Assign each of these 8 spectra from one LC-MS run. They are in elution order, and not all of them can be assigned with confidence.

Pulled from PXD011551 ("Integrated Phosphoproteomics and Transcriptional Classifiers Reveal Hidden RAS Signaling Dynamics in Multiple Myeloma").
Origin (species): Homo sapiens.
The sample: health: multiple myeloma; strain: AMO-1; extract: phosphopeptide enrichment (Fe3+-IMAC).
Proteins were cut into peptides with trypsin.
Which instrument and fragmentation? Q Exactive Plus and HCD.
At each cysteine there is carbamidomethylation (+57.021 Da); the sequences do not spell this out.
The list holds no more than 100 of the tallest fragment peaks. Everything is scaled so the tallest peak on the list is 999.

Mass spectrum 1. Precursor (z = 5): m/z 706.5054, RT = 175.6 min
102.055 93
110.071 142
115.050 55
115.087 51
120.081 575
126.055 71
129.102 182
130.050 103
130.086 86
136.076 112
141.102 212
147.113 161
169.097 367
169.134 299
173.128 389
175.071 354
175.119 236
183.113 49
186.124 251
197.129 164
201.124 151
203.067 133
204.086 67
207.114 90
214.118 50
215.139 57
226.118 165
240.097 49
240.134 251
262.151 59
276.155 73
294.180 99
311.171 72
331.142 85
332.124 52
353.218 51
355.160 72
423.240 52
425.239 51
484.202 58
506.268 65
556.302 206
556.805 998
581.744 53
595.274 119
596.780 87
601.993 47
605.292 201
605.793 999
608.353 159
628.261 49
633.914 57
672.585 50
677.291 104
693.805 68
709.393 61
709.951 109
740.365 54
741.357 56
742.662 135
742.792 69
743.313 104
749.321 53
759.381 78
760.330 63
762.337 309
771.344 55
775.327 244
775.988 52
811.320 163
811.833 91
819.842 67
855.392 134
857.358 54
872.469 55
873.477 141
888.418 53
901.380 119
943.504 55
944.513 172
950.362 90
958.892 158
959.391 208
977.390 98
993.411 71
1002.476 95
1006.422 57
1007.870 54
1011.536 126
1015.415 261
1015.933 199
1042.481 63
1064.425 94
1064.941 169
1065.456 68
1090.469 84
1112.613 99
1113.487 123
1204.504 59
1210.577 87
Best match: DSFDDRGPSLNPVLDYDHGSRS[+79.9663]QESGYYDR isolated at M+1, low; or DSFDDRGPSLNPVLDYDHGS[+79.9663]RSQESGYYDR isolated at M+1, very low; or DSFDDRGPSLNPVLDYDHGSRSQES[+79.9663]GYYDR isolated at M+1, very low
Source protein: Matrin-3 (MATR3, P43243); Taxon: Homo sapiens
Annotated peaks for the leading candidate:
ion	m/z
immonium F	120.081
a2	175.071
y13-H3PO4^2	762.337
y17-H3PO4^2	1015.415
y19^3	775.327
y1	175.119
b9-H2O	959.391
y13^2	811.320
y16-H3PO4^2	958.892
immonium H	110.071
b2	203.067
y19-H3PO4^2	1113.487
y15-H3PO4^2	901.380
immonium Y	136.076
y17^3	709.951
y6-NH3	743.313
b9	977.390
y17^2	1064.425
immonium E	102.055
y15^2	950.362
b10	1090.469
internal NPV	311.171
y12^2	742.792
y12-H3PO4^2	693.805
y14-H3PO4^2	819.842
y6	760.330
b11	1204.504
y15^3	633.914
y16^2	1007.870
b3-H2O	332.124
internal PVLD	425.239

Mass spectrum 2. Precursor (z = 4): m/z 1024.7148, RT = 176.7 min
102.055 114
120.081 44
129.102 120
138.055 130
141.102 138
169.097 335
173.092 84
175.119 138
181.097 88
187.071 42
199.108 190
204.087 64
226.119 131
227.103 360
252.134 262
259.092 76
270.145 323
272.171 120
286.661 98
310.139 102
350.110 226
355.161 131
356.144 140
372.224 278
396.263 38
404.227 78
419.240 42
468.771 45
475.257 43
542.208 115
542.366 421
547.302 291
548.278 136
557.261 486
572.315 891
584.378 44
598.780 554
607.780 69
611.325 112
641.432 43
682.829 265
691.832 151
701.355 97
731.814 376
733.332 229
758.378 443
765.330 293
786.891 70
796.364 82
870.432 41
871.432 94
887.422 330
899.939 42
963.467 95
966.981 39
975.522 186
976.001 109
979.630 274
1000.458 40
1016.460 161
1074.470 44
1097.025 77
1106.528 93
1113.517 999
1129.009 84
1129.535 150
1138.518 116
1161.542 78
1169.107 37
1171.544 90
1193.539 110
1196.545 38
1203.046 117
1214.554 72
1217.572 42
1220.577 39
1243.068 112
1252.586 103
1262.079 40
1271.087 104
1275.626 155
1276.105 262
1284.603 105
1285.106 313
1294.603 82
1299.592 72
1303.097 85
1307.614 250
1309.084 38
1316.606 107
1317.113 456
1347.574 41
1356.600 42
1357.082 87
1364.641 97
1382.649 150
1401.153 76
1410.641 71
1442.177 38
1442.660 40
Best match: RYVQPPEM[+15.9949]IGPMRPEQFS[+79.9663]DEVEPATPEEGEPATQR isolated at M+2, medium; or RYVQPPEMIGPM[+15.9949]RPEQFS[+79.9663]DEVEPATPEEGEPATQR isolated at M+2, very low; or RYVQ[+0.9840]PPEM[+15.9949]IGPMRPEQFS[+79.9663]DEVEPATPEEGEPATQR isolated at M+1, very low
Annotated peaks for the leading candidate:
ion	m/z
y10	1113.517
y5	572.315
y11-H2O^2	598.780
y10^2	557.261
y7	758.378
internal PE	227.103
internal PA	169.097
y8	887.422
internal PAT	270.145
b4	547.302
y13-H2O^2	682.829
internal PAT-H2O	252.134
b22-H3PO4^2	1307.614
internal TP	199.108
y9	1016.460
y13^2	691.832
y13	1382.649
internal PEE	356.144
internal PA-CO	141.102
y1	175.119
internal QP	226.119
internal PEQ	355.161
internal PEEGE	542.208
immonium E	102.055
b21-H3PO4^2	1243.068
b20-H3PO4^2	1193.539
y5^2	286.661
y13-H2O	1364.641
y6	701.355
b16^2	963.467
b7 13C	871.432
internal TP-H2O	181.097
internal AT	173.092
b19-H3PO4^2	1129.009
y3	404.227
internal EE	259.092
y11	1214.554
y11^2	607.780
immonium F	120.081
y4	475.257
b3	419.240
internal EG	187.071
b22^2	1356.600
b22-H2O^2	1347.574
b7	870.432
b8-NH3	1000.458
b25-H3PO4^2	1442.177
y11-H2O	1196.545

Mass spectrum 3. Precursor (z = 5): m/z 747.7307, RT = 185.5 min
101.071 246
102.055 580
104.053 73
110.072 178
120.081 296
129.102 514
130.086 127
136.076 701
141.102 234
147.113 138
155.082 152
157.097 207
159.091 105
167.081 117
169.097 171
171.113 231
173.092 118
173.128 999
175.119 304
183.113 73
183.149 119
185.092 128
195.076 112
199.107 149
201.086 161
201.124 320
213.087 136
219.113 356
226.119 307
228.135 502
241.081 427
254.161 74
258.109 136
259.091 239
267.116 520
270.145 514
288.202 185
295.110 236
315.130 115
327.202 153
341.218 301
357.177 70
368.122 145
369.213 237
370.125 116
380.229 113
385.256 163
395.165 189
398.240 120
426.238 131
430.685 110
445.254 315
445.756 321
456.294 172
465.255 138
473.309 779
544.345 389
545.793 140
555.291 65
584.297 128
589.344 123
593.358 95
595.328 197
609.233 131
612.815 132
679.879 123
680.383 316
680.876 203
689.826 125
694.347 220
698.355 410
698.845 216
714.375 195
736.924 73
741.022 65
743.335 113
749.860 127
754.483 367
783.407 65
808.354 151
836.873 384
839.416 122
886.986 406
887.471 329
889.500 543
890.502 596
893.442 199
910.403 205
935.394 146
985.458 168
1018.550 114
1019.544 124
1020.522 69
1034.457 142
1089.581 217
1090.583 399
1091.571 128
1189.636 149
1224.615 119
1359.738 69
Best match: YMAENPTAGVVQEEEEDNLEYDS[+79.9663]DGNPIAPTKK isolated at M+1, fairly high
Modified residues: phosphorylation on S23; Source protein: ATP-dependent RNA helicase DDX42 (DDX42, Q86XP3); Taxon: Homo sapiens
Annotated peaks:
ion	m/z
y4	473.309
immonium Y	136.076
immonium E	102.055
a2	267.116
y1-H2O	129.102
y5	544.345
y7	754.483
immonium Q	101.071
b2	295.110
y13-H3PO4^2	694.347
b9	935.394
b10	1034.457
y1	147.113
y12-H3PO4^2	612.815
b5	609.233
y1-NH3	130.086
y12-H3PO4	1224.615
y13^2	743.335
immonium M	104.053

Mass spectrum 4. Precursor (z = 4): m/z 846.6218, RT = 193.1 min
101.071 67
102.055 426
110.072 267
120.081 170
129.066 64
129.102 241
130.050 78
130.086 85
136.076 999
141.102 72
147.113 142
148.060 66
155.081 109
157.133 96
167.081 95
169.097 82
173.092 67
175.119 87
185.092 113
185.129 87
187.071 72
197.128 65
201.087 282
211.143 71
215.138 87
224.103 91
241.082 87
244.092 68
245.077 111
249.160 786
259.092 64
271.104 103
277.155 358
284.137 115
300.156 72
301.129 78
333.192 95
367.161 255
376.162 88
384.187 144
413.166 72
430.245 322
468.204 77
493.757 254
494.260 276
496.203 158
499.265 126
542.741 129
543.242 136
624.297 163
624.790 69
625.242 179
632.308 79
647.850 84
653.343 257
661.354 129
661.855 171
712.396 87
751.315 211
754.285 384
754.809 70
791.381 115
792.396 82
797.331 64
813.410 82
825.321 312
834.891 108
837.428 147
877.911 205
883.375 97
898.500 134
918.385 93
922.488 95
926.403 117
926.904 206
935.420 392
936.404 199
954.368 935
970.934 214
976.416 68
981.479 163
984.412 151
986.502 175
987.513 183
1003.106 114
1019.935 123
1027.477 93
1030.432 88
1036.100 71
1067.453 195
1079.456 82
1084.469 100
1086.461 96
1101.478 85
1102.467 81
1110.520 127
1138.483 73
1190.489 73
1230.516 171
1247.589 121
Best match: LYPPGDEEEAELADSSGLYHEGSPSPGS[+79.9663]PWK isolated at M+2, high
Modified residues: phosphorylation on S28; Source protein: NFATC2-interacting protein (NFATC2IP, Q8NCF5); Taxon: Homo sapiens
Annotated peaks:
ion	m/z
immonium Y	136.076
a2	249.160
immonium E	102.055
b2	277.155
y3	430.245
internal EA	201.087
immonium H	110.072
y6-H3PO4	653.343
y6-H2O^2	367.161
y1-H2O	129.102
y19-H3PO4^2	970.934
y6	751.315
y17^2	926.904
y17-H3PO4^2	877.911
y20-H2O^2	1067.453
internal PPGDEE	625.242
b11	1230.516
y10-H3PO4	981.479
y12-H3PO4^2	624.297
internal PPGDE	496.203
y18^2	984.412
y8-H3PO4	837.428
y1	147.113
y11-H3PO4	1110.520
y4-H3PO4	499.265
y19^2	1019.935
y12-H3PO4	1247.589
internal PW	284.137
internal SP	185.092
internal DE	245.077
internal PG	155.081
y16^2	883.375
internal LA-CO	157.133
internal SP-H2O	167.081
y2	333.192
y20-H3PO4^2	1027.477
y8-NH3	918.385
y6^2	376.162
b9	1030.432
internal LA	185.129
internal EE-H2O	241.082
y1-NH3	130.086
b10	1101.478
y10	1079.456
internal YH	301.129
y8^2	468.204
y11-H2O	1190.489
internal AD	187.071
internal LAD	300.156
y13^2	754.809
internal EA-CO	173.092
internal EE	259.092

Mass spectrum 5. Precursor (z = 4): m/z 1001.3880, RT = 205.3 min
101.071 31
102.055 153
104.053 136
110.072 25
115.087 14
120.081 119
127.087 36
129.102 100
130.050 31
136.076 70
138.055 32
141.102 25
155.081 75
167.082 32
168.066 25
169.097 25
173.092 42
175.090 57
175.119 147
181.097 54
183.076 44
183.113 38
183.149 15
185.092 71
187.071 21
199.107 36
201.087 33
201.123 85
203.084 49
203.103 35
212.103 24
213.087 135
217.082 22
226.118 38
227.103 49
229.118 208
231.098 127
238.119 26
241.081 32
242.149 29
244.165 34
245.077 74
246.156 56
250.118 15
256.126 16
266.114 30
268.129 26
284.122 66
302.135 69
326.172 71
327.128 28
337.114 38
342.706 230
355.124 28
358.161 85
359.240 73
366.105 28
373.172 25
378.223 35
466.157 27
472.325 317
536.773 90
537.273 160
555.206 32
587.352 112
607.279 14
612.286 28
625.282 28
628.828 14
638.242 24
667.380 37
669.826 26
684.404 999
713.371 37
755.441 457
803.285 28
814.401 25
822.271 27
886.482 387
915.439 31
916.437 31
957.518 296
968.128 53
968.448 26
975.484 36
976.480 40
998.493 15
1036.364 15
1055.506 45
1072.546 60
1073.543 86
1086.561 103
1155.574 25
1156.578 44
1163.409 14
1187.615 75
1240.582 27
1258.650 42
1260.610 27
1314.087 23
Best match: IDEPST[+79.9663]PYHS[+79.9663]MMGDDEDACSDTEATEAMAPDILAR isolated at M+1, very low; or IDEPST[+79.9663]PYHSMMGDDEDACS[+79.9663]DTEATEAMAPDILAR isolated at M+1, very low; or IDEPS[+79.9663]TPYHS[+79.9663]MMGDDEDACSDTEATEAMAPDILAR isolated at M+1, very low; or IDEPS[+79.9663]TPYHSMMGDDEDACS[+79.9663]DTEATEAMAPDILAR isolated at M+1, very low
Annotated peaks for the leading candidate:
ion	m/z
y6	684.404
y7	755.441
y8	886.482
y4	472.325
y9	957.518
y6^2	342.706
b2	229.118
immonium E	102.055
y1	175.119
immonium M	104.053
internal PD	213.087
internal TE	231.098
y5	587.352
y10	1086.561
a2	201.123
b3	358.161
internal AT-H2O	155.081
y11	1187.615
internal DE	245.077
y3	359.240
internal PS	185.092
internal PDI	326.172
immonium Y	136.076
internal TEA	302.135
internal APD	284.122
internal AM-CO	175.090
y2	246.156
internal EP	227.103
internal AM	203.084
internal EA-H2O	183.076
internal AT	173.092
y12	1258.650
y6-NH3	667.380
internal EP-CO	199.107
y7^2	378.223
internal TE-CO	203.103
internal EA	201.087
internal PS-H2O	167.082
internal PST[+79.9663]	366.105
b6-H3PO4	625.282
internal ATEA	373.172
internal AP	169.097
immonium H	110.072
internal AP-CO	141.102
internal DT	217.082
internal DA	187.071

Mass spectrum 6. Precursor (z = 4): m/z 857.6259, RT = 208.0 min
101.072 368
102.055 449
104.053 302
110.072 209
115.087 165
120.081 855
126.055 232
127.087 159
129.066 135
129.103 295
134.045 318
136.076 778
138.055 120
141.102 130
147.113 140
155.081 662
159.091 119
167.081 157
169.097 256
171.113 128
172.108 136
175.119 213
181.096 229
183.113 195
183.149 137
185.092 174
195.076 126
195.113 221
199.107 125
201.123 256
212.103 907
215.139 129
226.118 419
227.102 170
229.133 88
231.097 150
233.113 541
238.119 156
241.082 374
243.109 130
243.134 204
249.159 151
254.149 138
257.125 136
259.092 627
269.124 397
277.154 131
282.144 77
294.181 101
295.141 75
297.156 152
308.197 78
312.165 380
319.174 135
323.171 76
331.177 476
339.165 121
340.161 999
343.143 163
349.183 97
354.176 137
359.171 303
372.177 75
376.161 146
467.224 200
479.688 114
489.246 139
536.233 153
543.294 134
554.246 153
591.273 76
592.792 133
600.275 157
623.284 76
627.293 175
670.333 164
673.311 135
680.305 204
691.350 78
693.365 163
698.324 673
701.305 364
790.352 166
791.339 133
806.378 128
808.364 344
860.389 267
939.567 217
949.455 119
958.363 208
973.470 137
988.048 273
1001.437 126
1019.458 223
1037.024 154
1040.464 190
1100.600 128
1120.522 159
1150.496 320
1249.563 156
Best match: LYQSAGGMPGGMPGGFPGGGAPPSGGASS[+79.9663]GPTIEEVD isolated at M+1, very low; or LYQSAGGMPGGMPGGFPGGGAPPSGGASSGPT[+79.9663]IEEVD isolated at M+1, very low; or LYQSAGGMPGGMPGGFPGGGAPPSGGAS[+79.9663]SGPTIEEVD isolated at M+1, very low
Annotated peaks for the leading candidate:
ion	m/z
immonium F	120.081
immonium Y	136.076
y2	233.113
immonium E	102.055
immonium Q	101.072
b8	808.364
b12	1150.496
y1	134.045
immonium M	104.053
b11	1019.458
b8-H2O	790.352
a2	249.159
b8-NH3	791.339
b2	277.154
b11-H2O	1001.437

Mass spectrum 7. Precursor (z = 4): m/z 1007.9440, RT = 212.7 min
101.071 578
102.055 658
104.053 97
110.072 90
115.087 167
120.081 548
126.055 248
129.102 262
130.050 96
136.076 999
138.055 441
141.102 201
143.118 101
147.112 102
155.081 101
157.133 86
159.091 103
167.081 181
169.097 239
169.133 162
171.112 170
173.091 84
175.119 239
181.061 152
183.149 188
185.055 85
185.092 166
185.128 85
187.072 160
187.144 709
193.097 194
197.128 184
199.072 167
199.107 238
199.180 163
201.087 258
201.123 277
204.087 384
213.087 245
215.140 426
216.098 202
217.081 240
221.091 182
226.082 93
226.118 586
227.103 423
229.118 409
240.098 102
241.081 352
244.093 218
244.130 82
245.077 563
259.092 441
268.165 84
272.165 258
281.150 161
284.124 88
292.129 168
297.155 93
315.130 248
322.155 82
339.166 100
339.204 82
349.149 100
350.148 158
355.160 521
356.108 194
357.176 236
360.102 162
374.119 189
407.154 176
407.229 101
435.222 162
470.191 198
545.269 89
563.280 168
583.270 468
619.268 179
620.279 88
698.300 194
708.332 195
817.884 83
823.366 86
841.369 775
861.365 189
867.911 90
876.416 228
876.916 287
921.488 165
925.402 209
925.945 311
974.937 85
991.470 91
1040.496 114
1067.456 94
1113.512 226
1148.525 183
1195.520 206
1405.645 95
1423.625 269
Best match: TLGYQYDPEQLDLAENMVSQNDGS[+79.9663]FIS[+79.9663]KKEWYV isolated at M+1, low; or TLGYQYDPEQLDLAENMVS[+79.9663]QNDGSFIS[+79.9663]KKEWYV isolated at M+1, very low
Source protein: Nectin-1 (NECTIN1, Q15223); Taxon: Homo sapiens
Annotated peaks for the leading candidate:
ion	m/z
immonium Y	136.076
b7	841.369
a2	187.144
immonium E	102.055
immonium Q	101.071
immonium F	120.081
internal PEQ	355.160
internal PEQLD	583.270
b2	215.140
b12	1423.625
b3	272.165
internal AEN	315.130
internal QLD	357.176
y15-H3PO4^2	925.402
b10	1195.520
b6-H2O	708.332
b2-H2O	197.128
internal QYD	407.154
b5	563.280
y7-H3PO4	921.488
b4	435.222
y2	281.150
immonium W	159.091
a4	407.229
internal GYQ	349.149
immonium M	104.053
b12-H2O	1405.645
b9	1067.456
b5-H2O	545.269
b7-H2O	823.366
y16-H3PO4^2	974.937

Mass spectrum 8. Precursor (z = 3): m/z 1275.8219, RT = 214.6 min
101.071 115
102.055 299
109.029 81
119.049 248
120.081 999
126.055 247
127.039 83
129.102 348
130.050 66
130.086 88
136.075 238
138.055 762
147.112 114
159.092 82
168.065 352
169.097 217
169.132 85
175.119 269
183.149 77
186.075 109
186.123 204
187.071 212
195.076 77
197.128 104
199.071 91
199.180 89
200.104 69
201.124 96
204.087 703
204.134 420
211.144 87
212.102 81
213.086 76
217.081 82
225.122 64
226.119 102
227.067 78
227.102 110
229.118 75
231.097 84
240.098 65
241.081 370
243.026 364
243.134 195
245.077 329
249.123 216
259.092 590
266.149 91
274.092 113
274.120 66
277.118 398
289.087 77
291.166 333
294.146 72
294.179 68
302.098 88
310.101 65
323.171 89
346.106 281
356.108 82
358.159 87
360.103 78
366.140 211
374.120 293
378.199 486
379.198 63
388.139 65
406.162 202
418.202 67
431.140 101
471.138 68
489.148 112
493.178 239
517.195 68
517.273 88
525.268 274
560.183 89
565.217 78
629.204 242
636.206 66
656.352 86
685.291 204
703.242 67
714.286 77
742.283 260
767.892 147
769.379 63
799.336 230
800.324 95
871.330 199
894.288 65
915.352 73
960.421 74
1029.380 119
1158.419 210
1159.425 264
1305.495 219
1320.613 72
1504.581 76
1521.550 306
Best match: DADEES[+79.9663]IEDVDDEEFEELIDTFEDDNCFSSGK isolated at M+2, medium; or DADEESIEDVDDEEFEELIDT[+79.9663]FEDDNCFSSGK isolated at M+2, very low
Source protein: CCAAT/enhancer-binding protein zeta (CEBPZ, Q03701); Taxon: Homo sapiens
Annotated peaks for the leading candidate:
ion	m/z
immonium F	120.081
y4	378.199
y2	204.134
y1-H2O	129.102
y3	291.166
immonium E	102.055
internal DEE	374.120
y5	525.268
y10 13C	1159.425
b7-H3PO4	742.283
b6-H3PO4	629.204
y7	799.336
y11	1305.495
b2	187.071
y10	1158.419
y6	685.291
y2-H2O	186.123
internal EEF	406.162
b8-H3PO4	871.330
y9	1029.380
y1	147.112
internal DDEE	489.148
b4	431.140
b5	560.183
y1-NH3	130.086
b3	302.098
internal IED	358.159
internal DEE-H2O	356.108
internal DDE	360.103